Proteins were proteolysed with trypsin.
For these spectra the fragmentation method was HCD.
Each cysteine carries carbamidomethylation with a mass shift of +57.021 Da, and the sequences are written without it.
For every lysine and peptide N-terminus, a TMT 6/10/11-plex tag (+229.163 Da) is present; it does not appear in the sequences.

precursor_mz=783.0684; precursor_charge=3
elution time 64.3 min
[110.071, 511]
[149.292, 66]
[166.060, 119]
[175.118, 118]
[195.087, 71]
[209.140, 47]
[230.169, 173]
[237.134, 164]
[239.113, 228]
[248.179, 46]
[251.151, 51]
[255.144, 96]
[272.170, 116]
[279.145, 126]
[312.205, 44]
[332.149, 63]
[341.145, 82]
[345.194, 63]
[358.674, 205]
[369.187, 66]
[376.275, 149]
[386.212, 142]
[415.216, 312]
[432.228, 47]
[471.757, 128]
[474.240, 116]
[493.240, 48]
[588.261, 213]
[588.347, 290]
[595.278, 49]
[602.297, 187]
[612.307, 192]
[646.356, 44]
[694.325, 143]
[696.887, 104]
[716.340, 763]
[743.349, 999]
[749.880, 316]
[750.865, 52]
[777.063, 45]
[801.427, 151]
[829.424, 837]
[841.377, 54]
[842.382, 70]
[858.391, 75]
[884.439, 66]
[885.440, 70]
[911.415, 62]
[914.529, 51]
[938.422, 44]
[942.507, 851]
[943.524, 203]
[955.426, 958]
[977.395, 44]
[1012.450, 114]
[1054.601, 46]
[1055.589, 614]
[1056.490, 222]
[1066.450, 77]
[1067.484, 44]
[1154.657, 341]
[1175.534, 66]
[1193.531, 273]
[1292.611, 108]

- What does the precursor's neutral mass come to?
  Evaluating 3 × (m/z − 1.00728) gives 2346.183 Da.

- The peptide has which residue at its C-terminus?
  Residue: arginine (R).

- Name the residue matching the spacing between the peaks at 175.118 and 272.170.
  Measured gap 97.052 versus residue mass 97.053: a match to proline (P).

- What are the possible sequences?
  DEQNLLLVHTPDMPENPR
ID confidence: 0.99

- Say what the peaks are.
  110.071: imm H, 175.118: y1, 209.140: int VH-CO, 230.169: tag ion, 237.134: int VH, 239.113: int HT, 255.144: y2-NH3, 272.170: y2, 341.145: int PEN, 345.194: b1, 369.187: y3-NH3, 386.212: y3, 474.240: b2, 588.261: y10-H2O^2, 595.278: y5-NH3, 602.297: b3, 612.307: y5, 646.356: b9^2, 696.887: b10^2, 716.340: b4, 743.349: y6, 777.063: precursor-H2O^3, 801.427: a5, 829.424: b5, 942.507: b6, 955.426: y8, 1055.589: b7, 1154.657: b8, 1175.534: y10-H2O, 1193.531: y10, 1292.611: y11

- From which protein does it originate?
  GTPase Era, mitochondrial (Eral1, Q9CZU4, Mus musculus), residues 95 to 112; the same sequence is also encoded elsewhere (other genes: 1).